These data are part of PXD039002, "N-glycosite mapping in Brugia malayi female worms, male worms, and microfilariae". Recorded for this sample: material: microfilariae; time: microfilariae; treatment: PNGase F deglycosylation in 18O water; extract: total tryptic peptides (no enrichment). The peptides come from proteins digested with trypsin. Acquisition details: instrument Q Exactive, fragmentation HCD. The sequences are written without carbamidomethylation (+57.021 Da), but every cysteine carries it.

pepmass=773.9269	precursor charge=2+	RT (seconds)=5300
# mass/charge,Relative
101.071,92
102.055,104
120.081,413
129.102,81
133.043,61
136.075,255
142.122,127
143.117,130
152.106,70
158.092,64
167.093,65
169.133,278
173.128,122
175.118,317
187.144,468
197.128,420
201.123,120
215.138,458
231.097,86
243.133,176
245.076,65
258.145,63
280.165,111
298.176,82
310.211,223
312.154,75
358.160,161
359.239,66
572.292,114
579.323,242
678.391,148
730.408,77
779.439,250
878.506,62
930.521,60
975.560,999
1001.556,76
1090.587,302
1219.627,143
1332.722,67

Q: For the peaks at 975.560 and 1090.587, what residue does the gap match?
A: For a gap of 115.027, the match is aspartate (D), with residue mass 115.027.

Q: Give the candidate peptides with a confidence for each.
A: LTLEDPVTVGYIAR, probability 99%

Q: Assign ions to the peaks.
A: y_1 at 175.118, y_3 at 359.239, y_5 at 579.323, y_6 at 678.391, y_7 at 779.439, y_8 at 878.506, y_9 at 975.560, y_10 at 1090.587, y_11 at 1219.627, y_12 at 1332.722, b_2 at 215.138, b_5 at 572.292, y_1-NH3 at 158.092, b_2-H2O at 197.128, b_3-H2O at 310.211, a_2 at 187.144, int(VT-CO) at 173.128, int(VT) at 201.123, int(LE) at 243.133, int(ED) at 245.076, int(TVG) at 258.145, int(PVT-H2O) at 280.165, int(PVT) at 298.176, int(DPV) at 312.154, int(LED) at 358.160, Imm-E at 102.055, Imm-Y at 136.075

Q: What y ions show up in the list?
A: y1, y3, y5, y6, y7, y8, y9, y10, y11 and y12.